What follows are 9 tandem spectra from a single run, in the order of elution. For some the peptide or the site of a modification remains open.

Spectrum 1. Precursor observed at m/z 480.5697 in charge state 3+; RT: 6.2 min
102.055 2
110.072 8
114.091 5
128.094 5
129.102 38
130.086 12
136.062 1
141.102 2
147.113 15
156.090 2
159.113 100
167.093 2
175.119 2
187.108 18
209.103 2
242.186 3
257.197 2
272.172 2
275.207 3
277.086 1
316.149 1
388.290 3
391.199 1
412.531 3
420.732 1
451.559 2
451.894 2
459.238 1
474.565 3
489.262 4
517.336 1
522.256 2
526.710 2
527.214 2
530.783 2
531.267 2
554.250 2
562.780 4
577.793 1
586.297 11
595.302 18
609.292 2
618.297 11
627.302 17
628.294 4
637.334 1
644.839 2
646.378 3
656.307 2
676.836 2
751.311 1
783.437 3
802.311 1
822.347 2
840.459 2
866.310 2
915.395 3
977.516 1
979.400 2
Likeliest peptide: SVEM(ox)HH(cam)EELKK
Chance of being right: 65%
Close rivals: SVEM(ox)H(cam)HEELKK, probability 5%
Positional isomers that this scan does not fully resolve.
Observed mass: 1438.687 Da
Identified fragments (best match): 102.055 (E immonium), 110.072 (H immonium), 129.102 (y1-H2O), 130.086 (y1-NH3), 147.113 (y1), 159.113 (a2), 187.108 (b2), 242.186 (int LK), 257.197 (y2-H2O), 275.207 (y2), 277.086 (int EM(ox)), 316.149 (b3), 388.290 (y3), 420.732 (y6^2), 451.559 (y10^3), 451.894 (y10^3 13C), 459.238 (precursor-CH4SO^3), 474.565 (precursor-H2O^3), 489.262 (y7^2), 517.336 (y4), 526.710 (b8^2), 527.214 (b8^2 13C), 530.783 (y8-CH4SO^2), 562.780 (y8^2), 595.302 (y9-CH4SO^2), 618.297 (y9-H2O^2), 627.302 (y9^2), 644.839 (y10-CH4SO^2), 646.378 (y5), 676.836 (y10^2), 840.459 (y6), 977.516 (y7)

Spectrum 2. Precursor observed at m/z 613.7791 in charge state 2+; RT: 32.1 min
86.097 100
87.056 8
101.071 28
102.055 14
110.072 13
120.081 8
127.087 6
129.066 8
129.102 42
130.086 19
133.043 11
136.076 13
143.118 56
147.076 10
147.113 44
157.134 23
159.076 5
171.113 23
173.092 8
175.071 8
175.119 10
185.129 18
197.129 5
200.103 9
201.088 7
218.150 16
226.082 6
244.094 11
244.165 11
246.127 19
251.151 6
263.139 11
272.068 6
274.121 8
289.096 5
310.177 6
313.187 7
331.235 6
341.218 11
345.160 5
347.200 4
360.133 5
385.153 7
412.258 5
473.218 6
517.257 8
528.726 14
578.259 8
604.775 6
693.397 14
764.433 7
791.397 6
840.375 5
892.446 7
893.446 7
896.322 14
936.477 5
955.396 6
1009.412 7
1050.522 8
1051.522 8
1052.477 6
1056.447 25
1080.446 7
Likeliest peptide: AVTDDDGAELAK with a sodium ion in place of a proton (+21.982 Da) (unlocalised)
Chance of being right: 90%
Observed mass: 1225.544 Da
Identified fragments: 86.097 (L/I immonium), 101.071 (int GA-CO), 102.055 (E immonium), 129.066 (int GA), 129.102 (y1-H2O), 130.086 (y1-NH3), 143.118 (a2), 147.113 (y1), 157.134 (int LA-CO), 171.113 (b2), 173.092 (int AE-CO), 185.129 (int LA), 201.088 (int AE), 218.150 (y2), 244.094 (int DGA), 244.165 (a3), 331.235 (y3), 528.726 (y10^2), 578.259 (y11^2), 604.775 (precursor-H2O^2), 840.375 (y8), 896.322 (b9), 955.396 (y9), 1009.412 (b10), 1056.447 (y10), 1080.446 (b11)

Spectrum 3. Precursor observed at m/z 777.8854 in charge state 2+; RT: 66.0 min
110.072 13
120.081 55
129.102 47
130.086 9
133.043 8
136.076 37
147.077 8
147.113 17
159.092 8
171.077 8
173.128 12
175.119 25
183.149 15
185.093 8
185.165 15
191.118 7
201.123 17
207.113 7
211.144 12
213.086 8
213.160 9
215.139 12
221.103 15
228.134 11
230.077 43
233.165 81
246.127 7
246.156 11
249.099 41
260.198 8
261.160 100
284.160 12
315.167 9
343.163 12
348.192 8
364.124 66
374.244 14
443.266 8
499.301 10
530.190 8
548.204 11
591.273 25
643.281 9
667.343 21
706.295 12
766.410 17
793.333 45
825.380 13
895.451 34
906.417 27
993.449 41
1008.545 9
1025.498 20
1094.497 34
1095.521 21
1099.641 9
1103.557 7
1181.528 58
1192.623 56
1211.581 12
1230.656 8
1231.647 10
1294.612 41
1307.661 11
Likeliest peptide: IFLSTSLSDSEEAR
Chance of being right: 99%
Modifications: none; Calculated mass: 1553.7573 Da; Observed mass: 1553.756 Da; Cleavage: one end was not made by the enzyme
Identified fragments: 120.081 (F immonium), 173.128 (int LS-CO), 175.119 (y1), 201.123 (int LS), 233.165 (a2), 246.156 (y2), 261.160 (b2), 348.192 (int FLS), 374.244 (b3), 443.266 (b4-H2O), 591.273 (y5), 706.295 (y6), 793.333 (y7), 906.417 (y8), 993.449 (y9), 1094.497 (y10), 1181.528 (y11), 1294.612 (y12)

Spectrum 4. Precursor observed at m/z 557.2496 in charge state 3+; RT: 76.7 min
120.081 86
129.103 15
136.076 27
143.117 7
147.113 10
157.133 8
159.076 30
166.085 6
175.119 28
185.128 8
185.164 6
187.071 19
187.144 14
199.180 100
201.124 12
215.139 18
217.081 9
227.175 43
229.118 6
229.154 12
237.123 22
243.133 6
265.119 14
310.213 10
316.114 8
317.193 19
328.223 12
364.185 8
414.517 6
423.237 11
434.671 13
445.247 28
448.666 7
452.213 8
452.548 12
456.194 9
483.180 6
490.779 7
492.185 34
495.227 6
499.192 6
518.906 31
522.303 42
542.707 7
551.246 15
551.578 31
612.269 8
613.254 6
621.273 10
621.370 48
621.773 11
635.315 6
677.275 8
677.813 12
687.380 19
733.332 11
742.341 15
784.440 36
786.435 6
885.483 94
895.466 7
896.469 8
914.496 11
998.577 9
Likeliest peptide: DAEISNLSDELQAAR with a calcium ion in place of two protons (+37.947 Da); the site is not settled
Chance of being right: 90%
Observed mass: 1668.727 Da
Identified fragments: 159.076 (a2), 175.119 (y1), 187.071 (b2), 316.114 (b3), 317.193 (y3), 445.247 (y4), 452.213 (y12^3), 452.548 (y12^3 13C), 495.227 (y13^3), 518.906 (y14^3), 551.246 (precursor-H2O^3), 551.578 (precursor-NH3^3), 612.269 (b6-H2O), 613.254 (b6-NH3), 621.273 (y11^2), 621.773 (y11^2 13C), 677.813 (y12^2), 687.380 (y6), 733.332 (y13-H2O^2), 742.341 (y13^2)

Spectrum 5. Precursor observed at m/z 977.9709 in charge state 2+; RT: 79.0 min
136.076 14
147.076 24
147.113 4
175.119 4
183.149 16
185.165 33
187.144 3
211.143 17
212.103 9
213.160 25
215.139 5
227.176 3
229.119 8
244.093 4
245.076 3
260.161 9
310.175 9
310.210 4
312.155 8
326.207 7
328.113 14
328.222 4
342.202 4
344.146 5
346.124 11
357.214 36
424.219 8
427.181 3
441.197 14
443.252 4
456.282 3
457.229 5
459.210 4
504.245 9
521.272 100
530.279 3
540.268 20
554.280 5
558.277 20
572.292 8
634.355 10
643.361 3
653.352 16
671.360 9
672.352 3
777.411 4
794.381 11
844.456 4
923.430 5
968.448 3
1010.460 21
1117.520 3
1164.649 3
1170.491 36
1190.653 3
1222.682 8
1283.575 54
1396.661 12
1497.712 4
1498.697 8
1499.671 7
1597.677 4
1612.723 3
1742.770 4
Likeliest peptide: LVEDTILC(cam)SEC(cam)LPNYK picked at isotope +1
Chance of being right: 99%
Modifications: carbamidomethylation on C8 and carbamidomethylation on C11; Calculated mass: 1952.9224 Da; Observed mass: 1953.927 Da (M+1 peak)
Identified fragments: 136.076 (Y immonium), 147.113 (y1), 183.149 (int LP-CO), 185.165 (a2), 187.144 (int TI-CO), 211.143 (int LP), 212.103 (int PN), 213.160 (b2), 215.139 (int TI), 227.176 (int IL), 229.119 (int VE), 245.076 (int ED), 310.175 (y2), 310.210 (int TIL-H2O), 328.113 (int EDT-H2O), 328.222 (int TIL), 342.202 (b3), 344.146 (int VED), 346.124 (int EDT), 424.219 (y3), 443.252 (int DTIL), 457.229 (b4), 459.210 (int EDTI), 504.245 (y4-NH3), 521.272 (y4), 530.279 (a5), 540.268 (b5-H2O), 558.277 (b5), 634.355 (y5), 653.352 (b6-H2O), 671.360 (b6), 794.381 (y6), 923.430 (y7), 1010.460 (y8), 1170.491 (y9), 1283.575 (y10), 1396.661 (y11), 1497.712 (y12), 1612.723 (y13)

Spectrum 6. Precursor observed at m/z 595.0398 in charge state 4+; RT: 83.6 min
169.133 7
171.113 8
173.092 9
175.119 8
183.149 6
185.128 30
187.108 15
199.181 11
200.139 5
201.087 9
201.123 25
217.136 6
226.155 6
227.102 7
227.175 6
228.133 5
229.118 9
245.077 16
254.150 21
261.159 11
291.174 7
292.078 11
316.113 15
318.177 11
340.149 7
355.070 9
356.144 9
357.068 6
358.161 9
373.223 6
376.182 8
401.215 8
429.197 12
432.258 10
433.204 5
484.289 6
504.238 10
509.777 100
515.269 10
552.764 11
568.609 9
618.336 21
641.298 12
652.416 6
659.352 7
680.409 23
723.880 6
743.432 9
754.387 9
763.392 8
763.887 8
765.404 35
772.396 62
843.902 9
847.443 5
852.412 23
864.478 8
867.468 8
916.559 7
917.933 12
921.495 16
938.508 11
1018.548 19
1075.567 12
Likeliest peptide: LAEDIMC(cam)PEELHALLHADGNK picked at isotope +1
Chance of being right: 99%
Modifications: carbamidomethylation on C7; Calculated mass: 2375.1250 Da; Observed mass: 2376.130 Da (M+1 peak)
Identified fragments: 185.128 (b2), 261.159 (y2), 316.113 (int AED), 318.177 (y3), 340.149 (int EDI-H2O), 356.144 (int PEE), 358.161 (int EDI), 429.197 (b4), 433.204 (y4), 504.238 (y5), 515.269 (y14^3), 568.609 (y15^3), 641.298 (y6), 659.352 (y12^2), 723.880 (y13^2), 754.387 (y7), 763.392 (y14-H2O^2), 763.887 (y14-NH3^2), 772.396 (y14^2), 843.902 (y15-NH3^2), 852.412 (y15^2), 867.468 (y8), 917.933 (y16^2), 938.508 (y9), 1075.567 (y10)

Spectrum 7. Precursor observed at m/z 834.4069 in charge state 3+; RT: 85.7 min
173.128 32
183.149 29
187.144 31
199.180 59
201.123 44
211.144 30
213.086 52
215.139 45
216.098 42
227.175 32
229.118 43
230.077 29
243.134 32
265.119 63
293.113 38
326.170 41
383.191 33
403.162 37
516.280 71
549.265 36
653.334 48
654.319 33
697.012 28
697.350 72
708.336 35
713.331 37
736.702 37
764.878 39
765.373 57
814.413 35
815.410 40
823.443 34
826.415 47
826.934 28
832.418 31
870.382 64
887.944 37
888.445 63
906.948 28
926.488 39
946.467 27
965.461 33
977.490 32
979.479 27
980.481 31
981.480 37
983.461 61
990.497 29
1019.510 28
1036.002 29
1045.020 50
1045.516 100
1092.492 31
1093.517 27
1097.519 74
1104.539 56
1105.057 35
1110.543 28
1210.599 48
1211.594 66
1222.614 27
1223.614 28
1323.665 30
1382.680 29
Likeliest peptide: YEPDLAC(cam)GVIATIGGC(cam)AVHPSGQK picked at isotope +1
Chance of being right: 90%
Modifications: carbamidomethylation on C7 and carbamidomethylation on C16; Calculated mass: 2499.1886 Da; Observed mass: 2500.199 Da (M+1 peak)
Identified fragments: 265.119 (a2), 293.113 (b2), 326.170 (int PDL), 516.280 (y5), 549.265 (y11^2), 653.334 (y6), 736.702 (y22^3), 823.443 (y8), 965.461 (y9-H2O), 983.461 (y9), 1097.519 (y11), 1104.539 (y22^2), 1210.599 (y12), 1211.594 (y12 13C), 1382.680 (y14)

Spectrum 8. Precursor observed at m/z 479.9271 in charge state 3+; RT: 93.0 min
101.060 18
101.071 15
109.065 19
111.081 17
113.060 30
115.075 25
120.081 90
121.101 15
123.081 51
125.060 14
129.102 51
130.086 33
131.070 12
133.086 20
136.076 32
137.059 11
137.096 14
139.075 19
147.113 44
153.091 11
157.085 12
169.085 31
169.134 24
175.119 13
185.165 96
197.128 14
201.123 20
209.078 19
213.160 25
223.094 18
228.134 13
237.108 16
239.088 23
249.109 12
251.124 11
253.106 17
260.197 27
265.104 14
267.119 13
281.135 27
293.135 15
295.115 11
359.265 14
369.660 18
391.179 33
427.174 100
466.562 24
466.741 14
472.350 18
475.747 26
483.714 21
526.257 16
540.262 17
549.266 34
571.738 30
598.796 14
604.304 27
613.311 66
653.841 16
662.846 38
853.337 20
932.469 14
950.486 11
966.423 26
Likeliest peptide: IVGAFPDDIIVLK plus a calcium ion in place of two protons (+37.947 Da), site not determined
Chance of being right: 90%
Observed mass: 1436.759 Da
Identified fragments: 120.081 (F immonium), 129.102 (y1-H2O), 130.086 (y1-NH3), 147.113 (y1), 185.165 (a2), 213.160 (b2), 228.134 (int VGA), 260.197 (y2), 359.265 (y3), 466.741 (y8-H2O^2), 472.350 (y4), 475.747 (y8^2), 604.304 (y11-H2O^2), 613.311 (y11^2), 653.841 (y12-H2O^2), 662.846 (y12^2), 853.337 (b8), 932.469 (y8-H2O), 950.486 (y8), 966.423 (b9)

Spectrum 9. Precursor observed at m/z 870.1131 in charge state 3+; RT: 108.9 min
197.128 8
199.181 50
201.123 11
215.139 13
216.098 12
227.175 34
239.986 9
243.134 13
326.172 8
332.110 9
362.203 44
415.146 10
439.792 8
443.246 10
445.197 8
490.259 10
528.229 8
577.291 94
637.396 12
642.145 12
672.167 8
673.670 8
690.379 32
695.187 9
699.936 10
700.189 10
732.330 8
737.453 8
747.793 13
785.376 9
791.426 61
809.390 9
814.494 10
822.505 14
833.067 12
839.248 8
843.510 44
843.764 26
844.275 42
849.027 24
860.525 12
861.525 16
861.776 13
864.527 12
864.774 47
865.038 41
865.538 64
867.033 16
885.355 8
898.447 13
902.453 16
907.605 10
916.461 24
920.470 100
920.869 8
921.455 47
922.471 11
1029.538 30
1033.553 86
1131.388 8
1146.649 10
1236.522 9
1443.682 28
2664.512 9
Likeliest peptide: LLSESTGDILSDETLIETLSQSQK picked at isotope +1
Chance of being right: 99%
Modifications: none; Calculated mass: 2606.3174 Da; Observed mass: 2607.317 Da (M+1 peak)
Identified fragments: 197.128 (int TL-H2O), 199.181 (a2), 201.123 (int LS), 215.139 (int TL), 216.098 (int SQ), 227.175 (b2), 243.134 (int IE), 332.110 (int SDE), 362.203 (y3), 443.246 (b4), 445.197 (int LSDE), 490.259 (y4), 577.291 (y5), 690.379 (y6), 785.376 (b8-H2O), 791.426 (y7), 898.447 (b9-H2O), 902.453 (y8-H2O), 916.461 (b9), 920.470 (y8), 1029.538 (b10), 1033.553 (y9), 1146.649 (y10), 1443.682 (b14-H2O)

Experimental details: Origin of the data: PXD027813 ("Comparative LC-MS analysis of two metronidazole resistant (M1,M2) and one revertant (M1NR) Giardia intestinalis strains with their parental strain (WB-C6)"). The material is from Giardia lamblia ATCC 50803. Protease for the digest: trypsin. Fragmentation was carried out by HCD, with Q Exactive Plus as the instrument.